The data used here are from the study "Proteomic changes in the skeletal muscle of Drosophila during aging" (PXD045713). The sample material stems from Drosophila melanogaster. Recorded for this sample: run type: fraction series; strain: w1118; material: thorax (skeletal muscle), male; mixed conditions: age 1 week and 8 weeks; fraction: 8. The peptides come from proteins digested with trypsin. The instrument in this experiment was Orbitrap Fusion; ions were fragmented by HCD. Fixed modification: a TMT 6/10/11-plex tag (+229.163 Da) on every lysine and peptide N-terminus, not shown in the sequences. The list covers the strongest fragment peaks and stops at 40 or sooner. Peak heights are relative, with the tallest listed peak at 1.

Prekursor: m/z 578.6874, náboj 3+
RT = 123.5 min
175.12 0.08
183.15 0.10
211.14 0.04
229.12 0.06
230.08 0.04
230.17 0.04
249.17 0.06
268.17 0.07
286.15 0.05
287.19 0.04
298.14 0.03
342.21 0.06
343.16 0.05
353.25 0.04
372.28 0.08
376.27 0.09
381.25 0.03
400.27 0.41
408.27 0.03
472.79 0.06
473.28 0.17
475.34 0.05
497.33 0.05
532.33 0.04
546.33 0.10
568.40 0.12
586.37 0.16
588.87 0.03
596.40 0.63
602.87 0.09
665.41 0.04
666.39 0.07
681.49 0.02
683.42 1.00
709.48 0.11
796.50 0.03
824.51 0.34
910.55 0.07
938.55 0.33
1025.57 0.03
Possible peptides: {"GLPVLDNIPLGLQR": "99%"}
PTMs: only the fixed ones | Theoretical neutral mass: 1733.0402 Da | Precursor error: +0.1 ppm | Matched intensity: 87% | Bond coverage: 11 of 13 | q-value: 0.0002 | Source protein: RAW (raw, Q9NJ08) | Location: 475-488 | Precursor neutral mass: 1733.040 Da | Residues whose order the peaks leave open: G11-Q13
Assignments: 175.12: y1; 473.28: y4; 586.37: y5; 683.42: y6; 342.21: y6++; 796.50: y7; 910.55: y8; 1025.57: y9; 287.19: b1; 400.27: b2; 497.33: b3; 596.40: b4; 709.48: b5; 824.51: b6; 938.55: b7; 286.15: y2-NH3; 666.39: y6-NH3; 372.28: a2; 568.40: a4; 681.49: a5; 183.15: int(LP-CO); 211.14: int(LP); 229.12: int(LD); 230.08: int(DN); 268.17: int(PLG); 343.16: int(LDN); 381.25: int(IPLG); 230.17: tag ion